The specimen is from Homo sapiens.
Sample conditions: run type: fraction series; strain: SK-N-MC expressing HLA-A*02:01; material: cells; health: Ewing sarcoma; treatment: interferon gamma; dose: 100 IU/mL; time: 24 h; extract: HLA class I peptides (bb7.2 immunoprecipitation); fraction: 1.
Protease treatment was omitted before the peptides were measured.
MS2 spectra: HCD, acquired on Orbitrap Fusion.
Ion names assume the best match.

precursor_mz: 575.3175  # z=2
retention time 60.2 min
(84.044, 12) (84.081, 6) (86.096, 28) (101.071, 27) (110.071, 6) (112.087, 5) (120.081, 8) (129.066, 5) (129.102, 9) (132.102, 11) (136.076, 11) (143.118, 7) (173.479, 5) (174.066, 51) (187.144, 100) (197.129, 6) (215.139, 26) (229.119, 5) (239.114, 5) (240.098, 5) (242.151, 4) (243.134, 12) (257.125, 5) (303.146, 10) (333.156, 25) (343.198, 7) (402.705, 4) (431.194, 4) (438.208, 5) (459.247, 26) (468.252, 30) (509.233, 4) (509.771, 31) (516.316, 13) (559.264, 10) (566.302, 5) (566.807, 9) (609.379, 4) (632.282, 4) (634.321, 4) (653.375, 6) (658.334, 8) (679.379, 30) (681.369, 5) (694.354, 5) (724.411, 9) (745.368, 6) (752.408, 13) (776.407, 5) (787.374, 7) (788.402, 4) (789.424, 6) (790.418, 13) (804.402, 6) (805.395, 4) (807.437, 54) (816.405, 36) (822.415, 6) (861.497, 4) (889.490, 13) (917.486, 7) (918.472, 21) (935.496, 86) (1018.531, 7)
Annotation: {"immonium E-H2O": 84.04, "immonium L/I": 86.10, "immonium Q": 101.07, "immonium R-NH3": 112.09, "y1": 132.10, "immonium Y": 136.08, "a2": 187.14, "b2-H2O": 197.13, "b2": 215.14, "internal-VE": 229.12, "internal-LQ": 242.15, "y2-H2O": 243.13, "internal-QQ": 257.13, "b3": 343.20, "y7-H2O²⁺": 459.25, "y7²⁺": 468.25, "b8²⁺": 509.77, "y4": 516.32, "parent-NH3²⁺": 566.81, "b5": 634.32, "y5": 679.38, "y6-H2O": 789.42, "b6": 790.42, "y6": 807.44, "a7": 861.50, "b7": 889.49, "y7-H2O": 917.49, "y7-NH3": 918.47, "y7": 935.50, "b8": 1018.53}
Leading candidate: TLQQYRVEL (almost certain, 99%)
Modifications: none; Elemental formula: C51H84N14O16; Calculated mass: 1148.6190 Da; Error: +1.3 ppm; Matched intensity: 67%; Cleavages seen: 7 of 8; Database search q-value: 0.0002; Order not fixed by the main ion series: T1-L2